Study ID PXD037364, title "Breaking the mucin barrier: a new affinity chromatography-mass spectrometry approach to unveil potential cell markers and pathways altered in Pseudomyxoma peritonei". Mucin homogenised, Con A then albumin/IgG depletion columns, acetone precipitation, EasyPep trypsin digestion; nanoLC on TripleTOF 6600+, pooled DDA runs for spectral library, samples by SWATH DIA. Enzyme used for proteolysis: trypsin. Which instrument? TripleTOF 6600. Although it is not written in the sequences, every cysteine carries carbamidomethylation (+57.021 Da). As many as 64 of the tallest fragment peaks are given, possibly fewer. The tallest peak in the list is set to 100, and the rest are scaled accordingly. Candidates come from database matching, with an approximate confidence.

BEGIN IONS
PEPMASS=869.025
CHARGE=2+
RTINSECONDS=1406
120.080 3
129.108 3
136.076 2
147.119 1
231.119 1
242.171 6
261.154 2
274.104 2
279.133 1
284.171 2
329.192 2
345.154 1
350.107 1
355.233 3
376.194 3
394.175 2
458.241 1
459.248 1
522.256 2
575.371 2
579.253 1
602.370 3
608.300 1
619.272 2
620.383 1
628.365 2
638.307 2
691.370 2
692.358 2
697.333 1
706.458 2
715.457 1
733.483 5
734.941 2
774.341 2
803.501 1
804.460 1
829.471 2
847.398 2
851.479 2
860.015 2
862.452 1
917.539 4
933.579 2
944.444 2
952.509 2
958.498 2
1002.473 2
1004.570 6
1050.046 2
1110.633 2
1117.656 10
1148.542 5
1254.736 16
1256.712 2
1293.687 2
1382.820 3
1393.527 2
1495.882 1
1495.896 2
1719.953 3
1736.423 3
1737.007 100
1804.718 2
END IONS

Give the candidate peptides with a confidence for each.
LQLKHLSLLTTLSNR, probability 99%

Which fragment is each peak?
1254.736,y11
1117.656,y10
1004.570,y9
733.483,b6
917.539,y8
602.370,b5-H2O
376.194,y3
1382.820,y12
355.233,b3
691.370,y6
933.579,b8
1495.896,y13
860.015,precursor-H2O(2+)
715.457,b6-H2O
804.460,y7
620.383,b5

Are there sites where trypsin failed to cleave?
The sequence shows 1: after K4.

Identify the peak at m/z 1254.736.
You are looking at y11 at m/z 1254.736, which corresponds to the last 11 residues (HLSLLTTLSNR), charge 1+.

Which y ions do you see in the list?
y3, y6, y7, y8, y9, y10, y11, y12 and y13.